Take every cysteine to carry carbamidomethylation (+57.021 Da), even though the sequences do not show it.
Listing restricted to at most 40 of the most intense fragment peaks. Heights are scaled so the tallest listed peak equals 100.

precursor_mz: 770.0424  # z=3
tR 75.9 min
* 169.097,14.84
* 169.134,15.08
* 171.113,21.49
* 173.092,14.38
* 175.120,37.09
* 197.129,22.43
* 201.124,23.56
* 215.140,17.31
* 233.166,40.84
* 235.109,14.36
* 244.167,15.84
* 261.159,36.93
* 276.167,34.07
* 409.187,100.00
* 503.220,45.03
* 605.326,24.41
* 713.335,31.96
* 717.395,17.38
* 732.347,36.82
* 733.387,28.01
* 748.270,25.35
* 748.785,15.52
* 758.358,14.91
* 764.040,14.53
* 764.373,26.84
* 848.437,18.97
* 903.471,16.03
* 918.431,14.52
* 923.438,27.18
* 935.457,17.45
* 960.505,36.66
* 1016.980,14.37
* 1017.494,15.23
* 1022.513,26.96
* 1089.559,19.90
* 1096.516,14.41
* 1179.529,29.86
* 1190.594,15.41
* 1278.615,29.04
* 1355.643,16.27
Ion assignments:
| m/z | ion |
|---|---|
| 175.12 | y1 |
| 276.17 | y2 |
| 605.33 | y5 |
| 733.39 | y6 |
| 903.47 | y8 |
| 960.51 | y9 |
| 1089.56 | y10 |
| 1190.59 | y11 |
| 935.46 | y17(2+) |
| 732.35 | y21(3+) |
| 171.11 | b2 |
| 764.04 | parent-H2O(3+) |
| 764.37 | parent-NH3(3+) |
Putative peptide: LGGPNTVNVDLTEGGLQSLETR and a calcium ion in place of two protons (+37.947 Da), position not fixed by the fragments
Confidence: 0.40
Observed mass: 2307.105 Da

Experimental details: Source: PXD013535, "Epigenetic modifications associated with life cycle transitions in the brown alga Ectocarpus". The sample material stems from Ectocarpus siliculosus. The sample: strain: Ec32; material: histones from isolated nuclei; extract: acid-extracted histones, SDS-PAGE gel band, protease digest. Digestion: trypsin. Mass spectrometer: Q Exactive HF-X. Fragmentation method: HCD.